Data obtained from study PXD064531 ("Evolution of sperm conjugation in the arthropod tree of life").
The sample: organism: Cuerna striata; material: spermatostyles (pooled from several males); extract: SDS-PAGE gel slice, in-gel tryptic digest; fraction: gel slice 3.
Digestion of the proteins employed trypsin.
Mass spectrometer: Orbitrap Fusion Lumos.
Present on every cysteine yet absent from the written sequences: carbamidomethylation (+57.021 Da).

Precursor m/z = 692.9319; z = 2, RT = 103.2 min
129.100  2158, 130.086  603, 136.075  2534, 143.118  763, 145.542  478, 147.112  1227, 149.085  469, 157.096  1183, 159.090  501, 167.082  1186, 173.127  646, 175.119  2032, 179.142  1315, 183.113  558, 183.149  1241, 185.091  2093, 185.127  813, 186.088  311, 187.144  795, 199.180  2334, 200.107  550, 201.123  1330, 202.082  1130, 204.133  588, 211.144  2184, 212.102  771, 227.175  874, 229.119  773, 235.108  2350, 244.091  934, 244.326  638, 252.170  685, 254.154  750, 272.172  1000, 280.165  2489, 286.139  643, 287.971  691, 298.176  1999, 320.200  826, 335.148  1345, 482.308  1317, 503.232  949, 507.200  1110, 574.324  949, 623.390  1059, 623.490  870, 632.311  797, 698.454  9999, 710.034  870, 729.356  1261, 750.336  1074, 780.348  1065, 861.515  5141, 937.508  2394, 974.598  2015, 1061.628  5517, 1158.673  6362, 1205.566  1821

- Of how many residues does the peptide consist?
  Residues: 12.

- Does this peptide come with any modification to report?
  No modification to report.

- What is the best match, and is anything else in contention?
  LIPSIYPISIIR (prob. 99%)

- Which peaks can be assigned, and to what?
  136.075 is Imm-Y, 157.096 is internal-PS-CO, 167.082 is internal-PS-H2O, 173.127 is internal-SI-CO, 175.119 is y1, 183.113 is internal-SI-H2O, 183.149 is internal-IP-CO, 185.091 is internal-PS, 199.180 is a2, 201.123 is internal-SI, 211.144 is internal-IP, 227.175 is b2, 280.165 is internal-IPS-H2O, 298.176 is internal-IPS, 698.454 is y6, 861.515 is y7, 974.598 is y8, 1061.628 is y9, 1158.673 is y10